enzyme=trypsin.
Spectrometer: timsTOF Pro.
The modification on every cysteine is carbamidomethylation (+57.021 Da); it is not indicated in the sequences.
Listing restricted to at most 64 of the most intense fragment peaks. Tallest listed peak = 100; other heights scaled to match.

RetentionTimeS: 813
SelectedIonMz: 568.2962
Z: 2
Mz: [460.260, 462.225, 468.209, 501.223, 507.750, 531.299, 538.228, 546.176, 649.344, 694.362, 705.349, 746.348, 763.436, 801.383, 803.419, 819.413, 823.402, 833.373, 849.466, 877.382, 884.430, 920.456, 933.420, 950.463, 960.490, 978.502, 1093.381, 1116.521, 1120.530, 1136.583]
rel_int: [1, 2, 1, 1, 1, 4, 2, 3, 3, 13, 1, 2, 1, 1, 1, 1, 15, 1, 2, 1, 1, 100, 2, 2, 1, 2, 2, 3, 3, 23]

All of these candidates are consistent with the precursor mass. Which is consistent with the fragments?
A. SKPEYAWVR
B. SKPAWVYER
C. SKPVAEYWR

Answer: A
b and y ions matched: 5 for A, 2 for B and 2 for C.

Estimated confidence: very high
Annotation: 920.46: y7; 823.40: y6; 694.36: y5; 531.30: y4; 746.35: int(PEYAWV); 460.26: y3